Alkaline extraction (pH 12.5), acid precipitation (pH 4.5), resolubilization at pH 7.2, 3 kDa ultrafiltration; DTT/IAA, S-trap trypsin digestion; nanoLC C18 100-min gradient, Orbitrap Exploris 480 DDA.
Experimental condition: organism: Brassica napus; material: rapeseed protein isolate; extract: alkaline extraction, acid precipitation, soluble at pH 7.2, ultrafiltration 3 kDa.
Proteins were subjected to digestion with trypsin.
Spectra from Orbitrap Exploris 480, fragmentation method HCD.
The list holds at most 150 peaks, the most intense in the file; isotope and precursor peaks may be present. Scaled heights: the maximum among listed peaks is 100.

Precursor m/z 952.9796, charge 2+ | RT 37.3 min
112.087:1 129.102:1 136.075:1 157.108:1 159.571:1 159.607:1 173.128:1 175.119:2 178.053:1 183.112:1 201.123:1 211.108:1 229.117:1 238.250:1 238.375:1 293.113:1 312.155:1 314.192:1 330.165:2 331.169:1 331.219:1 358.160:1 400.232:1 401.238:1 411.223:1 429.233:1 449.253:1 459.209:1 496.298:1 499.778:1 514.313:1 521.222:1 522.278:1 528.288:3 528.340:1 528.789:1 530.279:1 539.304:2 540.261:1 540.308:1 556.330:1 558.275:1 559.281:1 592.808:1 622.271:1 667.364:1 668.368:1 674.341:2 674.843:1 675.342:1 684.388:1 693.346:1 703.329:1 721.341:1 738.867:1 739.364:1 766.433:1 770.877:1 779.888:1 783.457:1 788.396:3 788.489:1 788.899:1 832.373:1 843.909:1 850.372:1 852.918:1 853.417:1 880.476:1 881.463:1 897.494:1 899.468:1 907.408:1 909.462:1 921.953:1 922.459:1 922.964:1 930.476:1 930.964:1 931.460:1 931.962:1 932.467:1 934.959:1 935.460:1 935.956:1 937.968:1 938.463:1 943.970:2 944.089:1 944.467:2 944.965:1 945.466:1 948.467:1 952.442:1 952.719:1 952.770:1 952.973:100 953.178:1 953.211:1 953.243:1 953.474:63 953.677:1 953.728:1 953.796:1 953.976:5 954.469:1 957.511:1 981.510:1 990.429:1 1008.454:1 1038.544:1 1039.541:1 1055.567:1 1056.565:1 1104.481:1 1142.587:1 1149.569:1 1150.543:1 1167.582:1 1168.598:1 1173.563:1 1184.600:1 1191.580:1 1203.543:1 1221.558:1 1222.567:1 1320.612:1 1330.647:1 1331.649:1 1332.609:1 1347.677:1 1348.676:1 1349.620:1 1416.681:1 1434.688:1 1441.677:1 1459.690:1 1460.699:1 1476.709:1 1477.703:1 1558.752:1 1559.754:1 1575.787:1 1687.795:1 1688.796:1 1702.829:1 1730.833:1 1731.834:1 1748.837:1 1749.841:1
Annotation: 175.119 y1 +R; 331.219 y2 +R; 556.330 y4 +PQ; 684.388 y5 +Q; 783.457 y6 +V; 897.494 y7 +N; 499.778 y8++ +T; 1055.567 y9 +G; 528.288 y9++; 1184.600 y10 +E; 592.808 y10++; 1347.677 y11 +Y; 674.341 y11++; 1476.709 y12 +E; 738.867 y12++; 1575.787 y13 +V; 788.396 y13++; 852.918 y14++ +E; 909.462 y15++ +I; 201.123 b2 +SI; 330.165 b3 +E; 429.233 b4 +V; 558.275 b5 +E; 721.341 b6 +Y; 907.408 b8 +EG; 1008.454 b9 +T; 1221.558 b11 +NV; 1349.620 b12 +Q; 1730.833 b15 +PQR; 157.108 y1-H2O; 314.192 y2-NH3; 539.304 y4-NH3; 667.364 y5-NH3; 766.433 y6-NH3; 880.476 y7-NH3; 1038.544 y9-NH3; 1167.582 y10-NH3; 1330.647 y11-NH3; 1459.690 y12-NH3; 1558.752 y13-NH3; 779.888 y13-NH3++; 1687.795 y14-NH3; 843.909 y14-H2O++; 183.112 b2-H2O; 312.155 b3-H2O; 411.223 b4-H2O; 540.261 b5-H2O; 703.329 b6-H2O; 832.373 b7-H2O; 1104.481 b10-H2O; 1203.543 b11-H2O; 173.128 a2; 401.238 a4; 530.279 a5; 693.346 a6; 1702.829 a15; 943.970 precursor-H2O++; 944.467 precursor-NH3++; 952.973 precursor++; 211.108 internal EV-H2O; 229.117 internal EV; 293.113 internal EY; 358.160 internal EVE; 521.222 internal EVEY; 112.087 imm. R-NH3; 136.075 imm. Y; 331.169 b3 M+1; 528.789 y9++ M+1; 540.308 y4-NH3 M+1; 559.281 b5 M+1; 668.368 y5-NH3 M+1; 674.843 y11++ M+1; 675.342 y11++ M+2; 739.364 y12++ M+1; 788.899 y13++ M+1; 853.417 y14++ M+1; 944.965 precursor-NH3++ M+1; 945.466 precursor-NH3++ M+2; 1039.541 y9-NH3 M+1; 1056.565 y9 M+1; 1222.567 b11 M+1; 1331.649 y11-NH3 M+1; 1348.676 y11 M+1; 1460.699 y12-NH3 M+1; 1477.703 y12 M+1; 1559.754 y13-NH3 M+1; 1688.796 y14-NH3 M+1; 1731.834 b15 M+1
Suggested sequence: SIEVEYEGTNVQPQRR (secure)
Molecular formula: C80H129N25O29
Mass error: +3.1 ppm
Matched intensity: 64%
Neutral mass: 1903.945 Da
Order not shown by the fragments: P13-Q14